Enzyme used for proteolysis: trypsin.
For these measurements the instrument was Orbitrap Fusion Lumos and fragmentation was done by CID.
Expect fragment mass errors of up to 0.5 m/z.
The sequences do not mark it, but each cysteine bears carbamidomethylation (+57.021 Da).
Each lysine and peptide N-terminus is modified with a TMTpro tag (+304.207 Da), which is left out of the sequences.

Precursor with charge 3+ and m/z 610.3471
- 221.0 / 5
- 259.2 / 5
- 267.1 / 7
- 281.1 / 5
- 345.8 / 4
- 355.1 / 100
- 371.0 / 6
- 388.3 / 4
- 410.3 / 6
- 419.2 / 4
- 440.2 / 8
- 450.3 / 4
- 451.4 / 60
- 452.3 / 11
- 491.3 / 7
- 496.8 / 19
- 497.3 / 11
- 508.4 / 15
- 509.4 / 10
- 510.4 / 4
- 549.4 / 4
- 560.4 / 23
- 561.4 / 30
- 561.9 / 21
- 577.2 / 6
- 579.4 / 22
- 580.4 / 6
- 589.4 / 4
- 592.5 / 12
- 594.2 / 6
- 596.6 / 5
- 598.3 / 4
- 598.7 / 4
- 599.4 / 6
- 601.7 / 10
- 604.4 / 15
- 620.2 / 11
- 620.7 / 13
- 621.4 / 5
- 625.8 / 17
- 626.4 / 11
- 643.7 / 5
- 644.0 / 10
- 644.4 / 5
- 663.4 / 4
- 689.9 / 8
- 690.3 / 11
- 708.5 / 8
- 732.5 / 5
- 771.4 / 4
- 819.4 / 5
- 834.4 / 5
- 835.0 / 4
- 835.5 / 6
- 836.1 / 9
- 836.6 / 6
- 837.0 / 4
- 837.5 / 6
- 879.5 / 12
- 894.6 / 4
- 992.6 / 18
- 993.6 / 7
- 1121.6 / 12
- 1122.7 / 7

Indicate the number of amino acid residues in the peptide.
Peptide length = 10 residues.

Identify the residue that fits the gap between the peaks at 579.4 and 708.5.
Taking the difference yields 129.1, in agreement with glutamate (E), residue mass 129.0.

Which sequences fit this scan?
1. LADQFLEEQK, probability 99%

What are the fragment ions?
{"355.1": "y_3++", "451.4": "y_1+", "561.4": "b_7++ or y_2-H2O+", "579.4": "y_2+", "496.8": "b_6++", "992.6": "b_6+", "625.8": "b_8++", "604.4": "b_3+", "1121.6": "b_7+", "879.5": "b_5+", "452.3": "y_1+ isotope", "708.5": "y_3+", "440.2": "b_5++", "689.9": "b_9++", "993.6": "b_6+ isotope", "1122.7": "b_7+ isotope", "580.4": "y_2+ isotope", "732.5": "b_4+", "549.4": "y_6++"}

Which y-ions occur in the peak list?
y1, y2, y3 and y6.